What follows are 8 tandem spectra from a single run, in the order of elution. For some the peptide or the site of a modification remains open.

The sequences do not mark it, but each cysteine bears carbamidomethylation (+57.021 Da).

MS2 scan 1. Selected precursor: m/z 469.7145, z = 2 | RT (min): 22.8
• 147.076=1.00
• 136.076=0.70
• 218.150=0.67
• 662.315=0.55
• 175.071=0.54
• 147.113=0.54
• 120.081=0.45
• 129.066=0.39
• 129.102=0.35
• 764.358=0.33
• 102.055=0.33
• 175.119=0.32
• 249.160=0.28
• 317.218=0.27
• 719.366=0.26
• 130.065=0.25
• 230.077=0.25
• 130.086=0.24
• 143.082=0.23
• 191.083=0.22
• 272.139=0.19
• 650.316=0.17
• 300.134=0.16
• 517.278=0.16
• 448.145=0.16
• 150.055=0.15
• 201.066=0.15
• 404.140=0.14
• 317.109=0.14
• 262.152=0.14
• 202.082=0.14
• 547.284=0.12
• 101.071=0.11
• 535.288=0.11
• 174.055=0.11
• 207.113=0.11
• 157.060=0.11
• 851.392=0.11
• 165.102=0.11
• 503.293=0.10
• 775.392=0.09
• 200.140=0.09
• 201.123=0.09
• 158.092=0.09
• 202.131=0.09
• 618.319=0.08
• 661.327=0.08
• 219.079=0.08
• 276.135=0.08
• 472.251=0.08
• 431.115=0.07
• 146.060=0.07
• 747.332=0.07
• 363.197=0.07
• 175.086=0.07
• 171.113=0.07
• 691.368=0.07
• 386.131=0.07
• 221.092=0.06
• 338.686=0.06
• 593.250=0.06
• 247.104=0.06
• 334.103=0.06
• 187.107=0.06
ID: SSNDW[Dioxidation]VAK
Estimated probability: 90%
Alternatives: none
Calculated monoisotopic mass: 937.4141 Da
Identified fragments: 147.076 = a2, 218.150 = y2, 175.071 = b2, 147.113 = y1, 129.102 = y1-H2O, 764.358 = y6, 317.218 = y3, 130.086 = y1-NH3, 650.316 = y5, 517.278 = y4-H2O, 448.145 = int NDW[Dioxidation], 404.140 = b4, 317.109 = int SND, 535.288 = y4, 157.060 = b2-H2O, 851.392 = y7, 200.140 = y2-H2O, 201.123 = y2-NH3, 747.332 = y6-NH3, 386.131 = b4-H2O

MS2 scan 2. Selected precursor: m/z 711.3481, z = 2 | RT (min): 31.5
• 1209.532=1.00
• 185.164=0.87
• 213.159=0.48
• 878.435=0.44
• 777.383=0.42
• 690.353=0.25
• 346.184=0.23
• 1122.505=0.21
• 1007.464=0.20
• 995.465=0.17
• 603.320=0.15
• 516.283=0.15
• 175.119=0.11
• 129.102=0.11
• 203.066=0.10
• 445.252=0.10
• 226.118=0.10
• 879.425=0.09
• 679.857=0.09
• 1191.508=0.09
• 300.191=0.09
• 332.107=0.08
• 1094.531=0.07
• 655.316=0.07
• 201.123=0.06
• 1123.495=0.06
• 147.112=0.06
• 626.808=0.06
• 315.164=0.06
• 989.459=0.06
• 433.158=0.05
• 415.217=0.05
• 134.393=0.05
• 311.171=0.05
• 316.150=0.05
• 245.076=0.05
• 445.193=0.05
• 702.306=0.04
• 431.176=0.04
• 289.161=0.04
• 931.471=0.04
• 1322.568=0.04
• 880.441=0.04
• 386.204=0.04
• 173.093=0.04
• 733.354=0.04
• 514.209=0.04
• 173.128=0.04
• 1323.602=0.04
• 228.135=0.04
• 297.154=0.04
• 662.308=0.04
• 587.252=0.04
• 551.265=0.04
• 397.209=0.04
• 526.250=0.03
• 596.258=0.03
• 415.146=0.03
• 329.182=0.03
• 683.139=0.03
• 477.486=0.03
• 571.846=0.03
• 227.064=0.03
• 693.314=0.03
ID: VLSDETSSSAVGNR
Estimated probability: 99%
Alternatives: none
Calculated monoisotopic mass: 1420.6794 Da
Identified fragments: 1209.532 = y12, 185.164 = a2, 213.159 = b2, 878.435 = y9, 777.383 = y8, 690.353 = y7, 346.184 = y3, 1122.505 = y11, 1007.464 = y10, 603.320 = y6, 516.283 = y5, 175.119 = y1, 203.066 = int SD, 445.252 = y4, 300.191 = b3, 332.107 = int SDE, 201.123 = int LS, 315.164 = int SAVG, 989.459 = y10-H2O, 433.158 = int SDET, 415.217 = b4, 316.150 = int LSD, 245.076 = int DE, 445.193 = int LSDE, 289.161 = y2, 173.128 = int LS-CO, 228.135 = int AVG, 397.209 = b4-H2O, 526.250 = b5-H2O, 596.258 = y12-H2O++, 227.064 = int DE-H2O

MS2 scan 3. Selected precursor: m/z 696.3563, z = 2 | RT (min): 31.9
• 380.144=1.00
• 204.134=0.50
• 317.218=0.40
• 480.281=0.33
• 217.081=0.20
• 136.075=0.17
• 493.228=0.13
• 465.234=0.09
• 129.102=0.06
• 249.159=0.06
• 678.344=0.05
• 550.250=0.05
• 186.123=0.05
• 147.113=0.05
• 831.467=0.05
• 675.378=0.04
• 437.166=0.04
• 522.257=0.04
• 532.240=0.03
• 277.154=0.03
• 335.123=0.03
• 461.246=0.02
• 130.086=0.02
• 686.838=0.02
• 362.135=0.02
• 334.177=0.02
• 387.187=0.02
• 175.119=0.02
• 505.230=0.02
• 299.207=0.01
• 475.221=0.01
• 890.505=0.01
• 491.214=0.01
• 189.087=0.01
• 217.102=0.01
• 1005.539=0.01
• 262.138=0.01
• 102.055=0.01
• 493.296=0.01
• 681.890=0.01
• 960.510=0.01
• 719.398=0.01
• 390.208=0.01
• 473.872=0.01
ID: TTNNEGVTIASQR as its M+1 isotope
Estimated probability: 75%
Alternatives: none
Identified fragments: 831.467 = y8, 675.378 = y6, 461.246 = y4, 686.838 = precursor-H2O++, 175.119 = y1, 102.055 = imm E, 960.510 = y9, 390.208 = y3

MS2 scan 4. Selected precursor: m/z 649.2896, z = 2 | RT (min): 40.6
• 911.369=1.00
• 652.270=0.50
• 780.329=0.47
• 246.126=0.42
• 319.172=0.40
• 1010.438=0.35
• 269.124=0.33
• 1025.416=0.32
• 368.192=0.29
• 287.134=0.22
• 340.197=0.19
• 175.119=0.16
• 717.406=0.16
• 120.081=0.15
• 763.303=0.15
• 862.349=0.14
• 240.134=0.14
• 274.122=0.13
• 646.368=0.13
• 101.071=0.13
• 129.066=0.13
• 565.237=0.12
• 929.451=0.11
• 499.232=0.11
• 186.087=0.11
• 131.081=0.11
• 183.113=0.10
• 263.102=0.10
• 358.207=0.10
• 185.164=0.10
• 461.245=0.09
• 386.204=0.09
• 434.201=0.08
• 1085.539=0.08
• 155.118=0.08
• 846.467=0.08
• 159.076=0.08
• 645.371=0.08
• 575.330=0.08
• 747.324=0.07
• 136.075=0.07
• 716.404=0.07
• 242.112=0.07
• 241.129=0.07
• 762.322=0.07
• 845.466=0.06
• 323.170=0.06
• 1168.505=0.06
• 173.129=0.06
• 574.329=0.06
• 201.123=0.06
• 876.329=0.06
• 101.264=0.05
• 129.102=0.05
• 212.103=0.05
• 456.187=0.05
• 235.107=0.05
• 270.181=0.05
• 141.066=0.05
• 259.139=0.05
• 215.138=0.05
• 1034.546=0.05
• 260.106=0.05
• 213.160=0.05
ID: GAGTVMQSMDGSR as its M+1 isotope
Estimated probability: 99%
Alternatives: none
Calculated monoisotopic mass: 1295.5598 Da
Identified fragments: 911.369 = y8, 652.270 = y6, 780.329 = y7, 319.172 = y3, 1010.438 = y9, 269.124 = b4-H2O, 368.192 = b5-H2O, 287.134 = b4, 175.119 = y1, 763.303 = y7-NH3, 101.071 = a2, 129.066 = b2, 565.237 = y5, 499.232 = b6-H2O, 186.087 = b3, 131.081 = int GT-CO, 183.113 = int TV-H2O, 358.207 = a5, 386.204 = b5, 434.201 = y4, 159.076 = int GT, 762.322 = y7-H2O, 1168.505 = y11, 173.129 = int TV-CO, 201.123 = int TV, 456.187 = y8++, 141.066 = int GT-H2O, 259.139 = a4, 260.106 = int MQ

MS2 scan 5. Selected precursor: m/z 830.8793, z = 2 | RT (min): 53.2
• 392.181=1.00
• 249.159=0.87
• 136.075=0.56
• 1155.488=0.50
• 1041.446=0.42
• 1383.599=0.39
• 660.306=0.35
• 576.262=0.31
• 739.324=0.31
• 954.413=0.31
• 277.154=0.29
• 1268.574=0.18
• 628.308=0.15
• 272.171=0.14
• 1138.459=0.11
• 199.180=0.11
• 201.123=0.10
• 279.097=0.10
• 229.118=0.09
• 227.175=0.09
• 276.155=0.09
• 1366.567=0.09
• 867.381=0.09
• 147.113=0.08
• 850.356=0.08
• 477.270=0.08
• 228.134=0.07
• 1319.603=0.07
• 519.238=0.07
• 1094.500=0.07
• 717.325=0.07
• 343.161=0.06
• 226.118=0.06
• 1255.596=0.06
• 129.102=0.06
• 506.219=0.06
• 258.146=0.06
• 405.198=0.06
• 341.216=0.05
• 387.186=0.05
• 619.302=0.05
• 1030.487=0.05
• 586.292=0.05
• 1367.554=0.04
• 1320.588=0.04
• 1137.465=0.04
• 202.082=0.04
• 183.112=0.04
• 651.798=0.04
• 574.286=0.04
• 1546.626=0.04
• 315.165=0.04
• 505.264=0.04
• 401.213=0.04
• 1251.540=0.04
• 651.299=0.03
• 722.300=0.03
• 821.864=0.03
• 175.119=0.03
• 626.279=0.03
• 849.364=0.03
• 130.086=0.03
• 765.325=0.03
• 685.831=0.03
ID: LYDLNSSQYGNEEK as its M+1 isotope
Estimated probability: 99%
Alternatives: none
Calculated monoisotopic mass: 1658.7424 Da
Identified fragments: 392.181 = b3, 249.159 = a2, 136.075 = imm Y, 1155.488 = y10, 1041.446 = y9, 1383.599 = y12, 576.262 = y5, 739.324 = y6, 954.413 = y8, 277.154 = b2, 1268.574 = y11, 1138.459 = y10-NH3, 201.123 = int DL-CO, 279.097 = int YD, 229.118 = int DL, 276.155 = y2, 867.381 = y7, 147.113 = y1, 850.356 = y7-NH3, 477.270 = a4, 228.134 = int LN, 519.238 = y4, 343.161 = int DLN, 129.102 = y1-H2O, 258.146 = y2-H2O, 405.198 = y3, 387.186 = y3-H2O, 619.302 = b5, 202.082 = int NS, 315.165 = int LNS, 505.264 = b4, 1251.540 = y11-NH3, 722.300 = y6-NH3, 821.864 = precursor-NH3++, 626.279 = y11-NH3++, 849.364 = y7-H2O, 130.086 = y1-NH3, 765.325 = y13-NH3++

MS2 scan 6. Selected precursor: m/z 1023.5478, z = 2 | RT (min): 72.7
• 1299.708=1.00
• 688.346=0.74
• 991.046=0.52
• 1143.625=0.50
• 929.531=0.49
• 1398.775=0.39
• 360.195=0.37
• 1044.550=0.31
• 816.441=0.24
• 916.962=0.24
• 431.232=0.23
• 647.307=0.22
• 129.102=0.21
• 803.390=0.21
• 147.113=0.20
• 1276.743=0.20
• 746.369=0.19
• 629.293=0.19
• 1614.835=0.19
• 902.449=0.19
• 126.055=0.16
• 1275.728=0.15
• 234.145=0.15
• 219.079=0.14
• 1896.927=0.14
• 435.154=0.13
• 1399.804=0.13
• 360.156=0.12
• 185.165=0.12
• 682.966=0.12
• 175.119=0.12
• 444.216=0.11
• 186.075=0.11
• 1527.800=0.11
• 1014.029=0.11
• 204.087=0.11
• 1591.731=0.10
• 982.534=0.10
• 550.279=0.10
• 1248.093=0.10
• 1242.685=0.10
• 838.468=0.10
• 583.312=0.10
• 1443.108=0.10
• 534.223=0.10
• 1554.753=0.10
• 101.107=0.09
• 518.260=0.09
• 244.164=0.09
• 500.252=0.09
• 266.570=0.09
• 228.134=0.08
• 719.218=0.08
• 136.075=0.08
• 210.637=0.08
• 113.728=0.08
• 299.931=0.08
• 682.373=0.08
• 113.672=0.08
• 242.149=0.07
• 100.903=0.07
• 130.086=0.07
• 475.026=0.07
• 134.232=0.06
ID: VIM[Oxidation]ASEVGVVDIKPEEVSK as its M+1 isotope
Estimated probability: 99%
Alternatives: none
Calculated monoisotopic mass: 2044.0762 Da
Identified fragments: 1299.708 = y12, 688.346 = y6, 991.046 = precursor-CH4SO++, 1143.625 = y10, 929.531 = y8, 1398.775 = y13, 360.195 = b3, 1044.550 = y9, 816.441 = y7, 916.962 = y17++, 431.232 = b4, 647.307 = b6, 129.102 = y1-H2O, 803.390 = b8, 147.113 = y1, 746.369 = b7, 629.293 = b6-H2O, 1614.835 = y15, 902.449 = b9, 234.145 = y2, 219.079 = int M[Oxidation]A, 435.154 = int M[Oxidation]ASE, 185.165 = a2, 1527.800 = y14, 1014.029 = precursor-H2O++, 1242.685 = y11, 101.107 = imm K, 518.260 = b5, 500.252 = b5-H2O, 682.373 = b7-CH4SO, 130.086 = y1-NH3

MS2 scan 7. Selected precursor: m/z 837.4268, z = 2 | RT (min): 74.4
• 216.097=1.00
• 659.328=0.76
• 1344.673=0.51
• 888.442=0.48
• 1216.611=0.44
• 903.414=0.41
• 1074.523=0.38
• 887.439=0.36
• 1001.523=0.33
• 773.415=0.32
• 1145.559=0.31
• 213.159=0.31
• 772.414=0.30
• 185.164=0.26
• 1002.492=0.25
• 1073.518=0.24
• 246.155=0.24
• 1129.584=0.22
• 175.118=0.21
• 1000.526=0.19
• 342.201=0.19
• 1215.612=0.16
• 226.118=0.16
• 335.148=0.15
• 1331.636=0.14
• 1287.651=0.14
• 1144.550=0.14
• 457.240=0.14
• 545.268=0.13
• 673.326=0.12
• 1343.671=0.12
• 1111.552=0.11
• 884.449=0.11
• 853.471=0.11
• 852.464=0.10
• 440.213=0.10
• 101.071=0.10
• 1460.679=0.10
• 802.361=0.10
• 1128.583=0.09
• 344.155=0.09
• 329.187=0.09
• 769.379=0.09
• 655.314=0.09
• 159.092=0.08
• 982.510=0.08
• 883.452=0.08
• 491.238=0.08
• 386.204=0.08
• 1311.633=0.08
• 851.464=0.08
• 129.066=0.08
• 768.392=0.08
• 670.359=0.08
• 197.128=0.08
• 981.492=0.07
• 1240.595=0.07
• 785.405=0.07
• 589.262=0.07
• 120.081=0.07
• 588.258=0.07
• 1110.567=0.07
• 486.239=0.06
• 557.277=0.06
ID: TNIGASQIDLPAGVCR as its M+2 isotope
Estimated probability: 80%
Alternatives: TNIGASQ[Deamidated]IDLPAGVCR as its M+1 isotope 5%
The extra dalton could be deamidation or an isotope peak.
Identified fragments, taking the likeliest candidate: 216.097 = b2, 659.328 = y6, 1344.673 = y13 M+1, 888.442 = y8 M+1, 1216.611 = y11 M+1, 887.439 = y8, 1001.523 = y9 M+1, 773.415 = y7 M+1, 772.414 = y7, 1129.584 = y10 M+1, 175.118 = y1, 1000.526 = y9, 342.201 = int IDL, 1215.612 = y11, 226.118 = int PAG, 335.148 = y2, 457.240 = b5, 1343.671 = y13, 1111.552 = y10-NH3, 440.213 = b5-NH3, 101.071 = imm Q, 1128.583 = y10, 344.155 = int GASQ, 982.510 = y9-H2O, 491.238 = y4, 386.204 = b4, 768.392 = b8-NH3, 785.405 = b8, 1110.567 = b11

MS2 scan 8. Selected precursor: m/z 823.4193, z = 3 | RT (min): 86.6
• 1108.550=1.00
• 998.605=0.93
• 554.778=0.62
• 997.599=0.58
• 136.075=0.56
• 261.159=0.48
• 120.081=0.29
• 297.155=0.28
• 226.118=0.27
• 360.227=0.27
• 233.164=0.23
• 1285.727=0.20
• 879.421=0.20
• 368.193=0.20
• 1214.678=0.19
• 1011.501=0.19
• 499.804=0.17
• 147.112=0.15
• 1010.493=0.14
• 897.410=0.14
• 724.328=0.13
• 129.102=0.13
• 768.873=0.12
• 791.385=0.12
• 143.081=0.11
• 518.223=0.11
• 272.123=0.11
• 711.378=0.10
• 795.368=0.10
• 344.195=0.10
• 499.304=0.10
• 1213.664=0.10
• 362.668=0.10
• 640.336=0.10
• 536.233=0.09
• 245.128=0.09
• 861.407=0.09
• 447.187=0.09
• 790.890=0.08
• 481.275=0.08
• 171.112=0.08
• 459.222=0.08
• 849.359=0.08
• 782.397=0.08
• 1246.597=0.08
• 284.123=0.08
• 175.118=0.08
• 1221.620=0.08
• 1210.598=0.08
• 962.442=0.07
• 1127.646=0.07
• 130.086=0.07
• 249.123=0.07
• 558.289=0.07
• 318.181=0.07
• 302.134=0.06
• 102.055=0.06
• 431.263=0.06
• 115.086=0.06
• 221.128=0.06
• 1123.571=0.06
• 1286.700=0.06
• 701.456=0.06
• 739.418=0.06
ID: ETAYAPFVPQAALPPSYTSSELK as its M+1 isotope
Estimated probability: 90%
Alternatives: none
Calculated monoisotopic mass: 2466.2319 Da
Identified fragments: 1108.550 = y10, 554.778 = y10++, 136.075 = imm Y, 120.081 = imm F, 297.155 = int PQA, 879.421 = b8, 368.193 = int PQAA, 1011.501 = y9, 147.112 = y1, 897.410 = y8-NH3, 129.102 = y1-H2O, 518.223 = b5-H2O, 344.195 = int PFV, 536.233 = b5, 861.407 = b8-H2O, 447.187 = b4-H2O, 481.275 = int PQAAL, 1246.597 = b12, 284.123 = b3-H2O, 130.086 = y1-NH3, 302.134 = b3, 102.055 = a1

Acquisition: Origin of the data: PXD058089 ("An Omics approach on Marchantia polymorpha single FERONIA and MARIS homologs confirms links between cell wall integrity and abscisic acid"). The analysed material came from Marchantia polymorpha. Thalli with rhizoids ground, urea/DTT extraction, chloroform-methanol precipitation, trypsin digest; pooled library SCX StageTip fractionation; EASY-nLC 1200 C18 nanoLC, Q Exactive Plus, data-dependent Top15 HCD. Recorded for this sample: run type: fraction series; material: thallus with rhizoids; pooled conditions: Tak-1, Tak-2, Mpfer-1, Mpmri-1; extract: strong cation exchange fractionation; fraction: SCX fraction 5. Enzyme: trypsin. Recorded with HCD fragmentation (instrument: Q Exactive Plus).